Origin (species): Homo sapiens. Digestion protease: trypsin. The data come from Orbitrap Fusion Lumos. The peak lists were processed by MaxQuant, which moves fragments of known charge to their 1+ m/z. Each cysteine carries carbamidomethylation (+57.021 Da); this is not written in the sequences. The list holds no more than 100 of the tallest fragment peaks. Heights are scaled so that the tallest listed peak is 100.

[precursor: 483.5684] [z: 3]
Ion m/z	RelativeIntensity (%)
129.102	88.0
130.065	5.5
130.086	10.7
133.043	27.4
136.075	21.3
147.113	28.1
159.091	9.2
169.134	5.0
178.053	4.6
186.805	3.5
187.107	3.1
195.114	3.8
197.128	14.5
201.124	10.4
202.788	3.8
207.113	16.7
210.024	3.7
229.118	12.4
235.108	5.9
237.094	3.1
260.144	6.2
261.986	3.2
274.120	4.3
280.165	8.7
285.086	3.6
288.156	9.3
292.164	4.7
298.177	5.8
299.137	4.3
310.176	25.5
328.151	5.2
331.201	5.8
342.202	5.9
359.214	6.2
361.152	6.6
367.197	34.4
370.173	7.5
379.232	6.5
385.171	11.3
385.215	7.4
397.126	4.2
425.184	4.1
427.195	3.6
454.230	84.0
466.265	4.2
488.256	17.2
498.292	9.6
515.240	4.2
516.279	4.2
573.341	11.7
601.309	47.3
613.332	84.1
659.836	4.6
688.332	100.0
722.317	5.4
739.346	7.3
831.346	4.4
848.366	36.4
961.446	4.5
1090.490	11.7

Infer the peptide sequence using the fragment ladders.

Precursor m/z = 483.5684, charge = 3+, neutral mass = 1447.683 Da.

We read the y series from the C-terminus, starting from water plus a proton (19.018):
y1 147.113: +128.095 = K
y2 310.176: +163.063 = Y
y3 367.197: +57.021 = G
y4 454.230: +87.033 = S
y6 688.332: +234.102 = a gap that may be A + Y, or F + S, or H + P (this step gives no order)
y7 848.366: +160.034 = C(+57.02)
y8 961.446: +113.080 = L/I
y9 1090.490: +129.044 = E
What remains between the final y ion and the whole peptide (MH+)? 358.20 = a gap of unknown composition

b ions in order from the N-terminus, measured from a proton (1.007):
b2 260.144: +259.137 = a gap that may be K + M (this step gives no order)
b3 359.214: +99.070 = V
b4 488.256: +129.042 = E

From these steps alone: [gap 259.137]VELC[gap 234.102]SGYK. Mass does not tell L from I, so L stands for either.

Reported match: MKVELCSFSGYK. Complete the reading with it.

259.137: MK, 259.135 by calculation
234.102: SF, 234.100 by calculation
Its calculated mass is 1447.684 Da, and the precursor gives 1447.683.

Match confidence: 99%
Assignments: y6 at 688.332, y1-H2O at 129.102, y4 at 454.230, y7 at 848.366, y3 at 367.197, y1 at 147.113, immonium C(cam) at 133.043, y2 at 310.176, immonium Y at 136.075, b4 at 488.256, int SF-CO at 207.113, int VE at 229.118, y9 at 1090.490, y1-NH3 at 130.086, int VE-CO at 201.124, int LCS at 361.152, b2 at 260.144, b3 at 359.214, int VEL at 342.202, int SF at 235.108, b5-H2O++ at 292.164, y8 at 961.446, y7-NH3 at 831.346